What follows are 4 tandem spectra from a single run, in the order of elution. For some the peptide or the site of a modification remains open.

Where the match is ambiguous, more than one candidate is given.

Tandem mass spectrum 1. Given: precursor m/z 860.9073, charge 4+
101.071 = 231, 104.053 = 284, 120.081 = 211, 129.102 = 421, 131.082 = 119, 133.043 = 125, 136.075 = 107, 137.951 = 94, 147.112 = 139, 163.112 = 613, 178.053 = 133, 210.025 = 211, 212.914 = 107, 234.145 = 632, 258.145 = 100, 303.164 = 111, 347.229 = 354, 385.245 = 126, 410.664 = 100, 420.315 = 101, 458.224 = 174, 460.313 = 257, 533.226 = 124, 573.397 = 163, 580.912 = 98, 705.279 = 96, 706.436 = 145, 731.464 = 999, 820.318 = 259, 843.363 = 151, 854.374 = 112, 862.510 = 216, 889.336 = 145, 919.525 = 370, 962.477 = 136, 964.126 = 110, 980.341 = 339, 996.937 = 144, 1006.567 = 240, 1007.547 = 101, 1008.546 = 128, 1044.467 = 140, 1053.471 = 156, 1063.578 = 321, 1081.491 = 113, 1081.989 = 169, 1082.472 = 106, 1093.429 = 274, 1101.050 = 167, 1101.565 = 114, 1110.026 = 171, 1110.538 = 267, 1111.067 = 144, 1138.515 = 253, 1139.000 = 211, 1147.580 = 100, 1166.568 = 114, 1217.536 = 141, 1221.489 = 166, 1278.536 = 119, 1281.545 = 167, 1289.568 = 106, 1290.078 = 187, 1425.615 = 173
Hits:
1) KEAESC(+57.02)DC(+57.02)LQGFQ(+0.98)LTHSLGGGTGSGMGTLLISK [0.40]
2) KEAESC(+57.02)DC(+57.02)LQGFQ(+0.98)LTHSLGGGTGSGMGTLLLSK [0.40]
3) KEAESC(+57.02)DC(+57.02)LQGFQLTHSLGGGTGSGMGTLLISK with an M+1 precursor [0.15]
Annotation, taking the likeliest candidate: 101.071 -> imm Q; 104.053 -> imm M; 120.081 -> imm F; 129.102 -> y1-H2O; 133.043 -> imm C(cam); 147.112 -> y1; 234.145 -> y2; 258.145 -> b2; 347.229 -> y3; 385.245 -> internal GTLL; 410.664 -> b7(2+); 458.224 -> b4; 460.313 -> y4; 573.397 -> y5; 705.279 -> b6; 731.464 -> y7; 820.318 -> b7; 862.510 -> y8; 919.525 -> y9; 980.341 -> b8; 996.937 -> b17(2+); 1006.567 -> y10; 1044.467 -> b18-H2O(2+); 1053.471 -> b18(2+); 1063.578 -> y11; 1081.989 -> b19(2+); 1093.429 -> b9; 1101.565 -> y23-H2O(2+); 1139.000 -> b21(2+); 1147.580 -> y12-NH3; 1221.489 -> b10; 1281.545 -> b25-NH3(2+); 1290.078 -> b25(2+); 1425.615 -> b28-H2O(2+)

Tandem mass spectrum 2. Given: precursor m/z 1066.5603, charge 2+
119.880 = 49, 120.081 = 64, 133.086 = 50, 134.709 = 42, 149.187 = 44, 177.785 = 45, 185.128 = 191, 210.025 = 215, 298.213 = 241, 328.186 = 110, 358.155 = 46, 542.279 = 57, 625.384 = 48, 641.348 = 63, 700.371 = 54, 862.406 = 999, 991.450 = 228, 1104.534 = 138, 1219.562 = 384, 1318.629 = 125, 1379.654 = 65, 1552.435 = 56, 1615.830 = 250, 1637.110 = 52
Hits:
1) YVPRAILVDLEPGTMDSVR with an M+1 precursor [0.90]
Mods: none; Elemental formula: C94H155N25O29S; Cleavages seen: 6 of 18
Annotation: 185.128 -> internal AI; 298.213 -> internal AIL; 328.186 -> internal LVD; 862.406 -> y8; 991.450 -> y9; 1104.534 -> y10; 1219.562 -> y11; 1318.629 -> y12; 1615.830 -> y15

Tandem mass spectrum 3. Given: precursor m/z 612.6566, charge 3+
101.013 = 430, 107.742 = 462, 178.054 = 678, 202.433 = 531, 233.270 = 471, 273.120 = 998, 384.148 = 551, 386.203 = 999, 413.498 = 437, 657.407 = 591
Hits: no confident match

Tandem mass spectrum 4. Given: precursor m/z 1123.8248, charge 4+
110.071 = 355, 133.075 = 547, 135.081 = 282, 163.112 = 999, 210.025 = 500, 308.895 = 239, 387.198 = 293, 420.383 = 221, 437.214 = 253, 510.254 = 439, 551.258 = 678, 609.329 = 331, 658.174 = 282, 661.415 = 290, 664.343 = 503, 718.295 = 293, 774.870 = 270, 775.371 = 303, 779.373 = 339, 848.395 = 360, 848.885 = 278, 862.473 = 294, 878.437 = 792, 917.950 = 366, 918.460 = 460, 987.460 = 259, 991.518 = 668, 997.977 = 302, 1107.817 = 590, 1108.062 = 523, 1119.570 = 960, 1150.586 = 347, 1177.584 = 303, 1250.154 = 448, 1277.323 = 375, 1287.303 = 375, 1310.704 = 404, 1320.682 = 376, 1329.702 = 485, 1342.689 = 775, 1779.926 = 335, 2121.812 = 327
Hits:
1) LGEHNIDVLEGNEQFINAAKIITHPNFN(+0.98)GNTLDNDIM(+15.99)LIK [0.45]
2) LGEHNIDVLEGNEQFINAAKIITHPN(+0.98)FNGNTLDNDIM(+15.99)LIK [0.15]
3) LGEHNIDVLEGNEQFINAAKIITHPNFNGN(+0.98)TLDNDIM(+15.99)LIK [0.10]
4) LGEHNIDVLEGNEQFIN(+0.98)AAKIITHPNFNGNTLDNDIM(+15.99)LIK [0.10]
Annotation, taking the likeliest candidate: 110.071 -> imm H; 437.214 -> b4; 551.258 -> b5; 664.343 -> b6; 774.870 -> b14(2+); 775.371 -> b14(2+)+i; 779.373 -> b7; 848.395 -> b15(2+); 862.473 -> y7; 878.437 -> b8; 918.460 -> y16(2+); 991.518 -> b9; 1107.817 -> precursor-CH4SO(4+); 1108.062 -> precursor-CH4SO(4+)+i; 1119.570 -> precursor-NH3(4+); 1150.586 -> y20(2+); 1177.584 -> b11; 1250.154 -> y22(2+); 1287.303 -> b35(3+); 1320.682 -> b24-NH3(2+); 1342.689 -> y24(2+)

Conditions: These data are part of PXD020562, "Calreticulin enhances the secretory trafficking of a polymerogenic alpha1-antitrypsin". Organism of origin: Homo sapiens. Sample conditions: strain: Huh7.5; material: hepatoma cells; treatment: transfected with eYFP-ATZ; extract: GFP-Trap pull-down of eYFP-ATZ. Digest: trypsin. Acquired with HCD fragmentation.